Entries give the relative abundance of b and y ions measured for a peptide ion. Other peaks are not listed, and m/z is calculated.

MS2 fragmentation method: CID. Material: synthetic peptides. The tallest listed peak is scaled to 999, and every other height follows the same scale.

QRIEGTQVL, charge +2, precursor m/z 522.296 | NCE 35
- [231.17, 100] y2
- [285.17, 30] b2
- [359.23, 40] y3
- [398.25, 210] b3
- [407.21, 310] b7 2+
- [456.75, 999] b8 2+
- [458.27, 20] y8 2+
- [527.29, 30] b4
- [584.32, 20] b5
- [646.34, 20] y6
- [685.36, 90] b6
- [759.42, 20] y7
- [813.42, 320] b7
- [912.49, 60] b8

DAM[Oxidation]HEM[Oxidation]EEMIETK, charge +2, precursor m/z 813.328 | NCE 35
- [248.16, 287] y2
- [334.11, 55] b3
- [377.20, 301] y3
- [438.65, 27] b7 2+
- [440.21, 41] y7 2+
- [471.17, 137] b4
- [490.29, 274] y4
- [503.17, 27] b8 2+
- [513.73, 55] y8 2+
- [568.69, 110] b9 2+
- [578.25, 27] y9 2+
- [600.21, 260] b5
- [621.33, 370] y5
- [625.23, 82] b10 2+
- [646.78, 602] y10 2+
- [689.75, 123] b11 2+
- [720.30, 630] y11 2+
- [740.28, 370] b12 2+
- [747.24, 178] b6
- [750.37, 370] y6
- [755.81, 999] y12 2+
- [876.29, 150] b7
- [879.41, 178] y7
- [1005.33, 274] b8
- [1026.45, 465] y8
- [1136.37, 315] b9
- [1155.49, 383] y9
- [1249.45, 588] b10
- [1292.55, 274] y10
- [1378.50, 671] b11
- [1479.54, 137] b12

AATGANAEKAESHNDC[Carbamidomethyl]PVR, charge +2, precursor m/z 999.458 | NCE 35
- [371.24, 80] y3
- [407.71, 10] b9 2+
- [443.22, 30] b10 2+
- [486.23, 30] b6
- [531.27, 999] y4
- [557.27, 30] b7
- [646.30, 100] y5
- [656.81, 10] y11 2+
- [686.31, 40] b8
- [756.85, 40] y13 2+
- [760.34, 250] y6
- [814.41, 230] b9
- [849.39, 70] y15 2+
- [862.87, 10] b17 2+
- [877.90, 170] y16 2+
- [885.44, 140] b10
- [897.40, 160] y7
- [928.42, 310] y17 2+
- [963.94, 80] y18 2+
- [984.43, 450] y8
- [1014.49, 100] b11
- [1101.52, 40] b12
- [1113.47, 420] y9
- [1184.51, 709] y10
- [1238.58, 110] b13
- [1312.61, 440] y11
- [1352.62, 50] b14
- [1441.65, 130] y12
- [1467.65, 669] b15
- [1512.69, 70] y13
- [1626.73, 40] y14
- [1627.68, 60] b16
- [1823.80, 60] b18

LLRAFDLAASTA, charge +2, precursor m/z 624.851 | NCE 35
- [191.10, 117] y2
- [227.18, 33] b2
- [278.13, 133] y3
- [349.17, 67] y4
- [358.71, 17] b6 2+
- [383.28, 67] b3
- [420.21, 100] y5
- [450.77, 67] b8 2+
- [454.31, 50] b4
- [486.29, 450] b9 2+
- [511.77, 166] y10 2+
- [529.80, 383] b10 2+
- [533.29, 200] y6
- [568.31, 216] y11 2+
- [580.33, 766] b11 2+
- [601.38, 250] b5
- [648.32, 50] y7
- [716.41, 150] b6
- [795.39, 17] y8
- [829.49, 316] b7
- [866.43, 50] y9
- [900.53, 633] b8
- [971.57, 999] b9
- [1022.53, 67] y10
- [1058.60, 566] b10

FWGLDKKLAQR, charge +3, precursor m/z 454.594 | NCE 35
- [175.12, 60] y1
- [308.20, 20] y5 2+
- [334.15, 100] b2
- [372.25, 170] y6 2+
- [374.21, 30] y3
- [391.18, 10] b3
- [429.76, 20] y7 2+
- [438.24, 10] b7 2+
- [486.30, 10] y8 2+
- [487.30, 60] y4
- [494.78, 10] b8 2+
- [514.81, 999] y9 2+
- [607.85, 110] y10 2+
- [615.39, 30] y5
- [619.29, 50] b5